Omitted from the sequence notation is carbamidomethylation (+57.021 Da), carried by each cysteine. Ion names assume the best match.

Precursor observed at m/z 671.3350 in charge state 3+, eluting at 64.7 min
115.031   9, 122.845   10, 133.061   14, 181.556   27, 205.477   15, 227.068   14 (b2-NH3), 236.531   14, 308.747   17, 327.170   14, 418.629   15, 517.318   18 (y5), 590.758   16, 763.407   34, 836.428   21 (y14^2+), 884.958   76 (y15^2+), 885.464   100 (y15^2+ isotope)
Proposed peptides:
1) DQPFTILYRDMDVVSGR (60%)
2) something else (40%)
Precursor neutral mass: 2010.983 Da

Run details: The biological source of the sample is Homo sapiens. Experimental condition: strain: HAP1; material: cells; genotype: ADO knockout, transfected with JUNB-FLAG plasmid; health: chronic myelogenous leukemia derived cell line; treatment: non-targeting control siRNA; dose: 25 nM siRNA; medium: IMDM; extract: JUNB-FLAG immunoprecipitation (Flag-Trap), Arg-C digest. Instrument: Orbitrap Eclipse, HCD.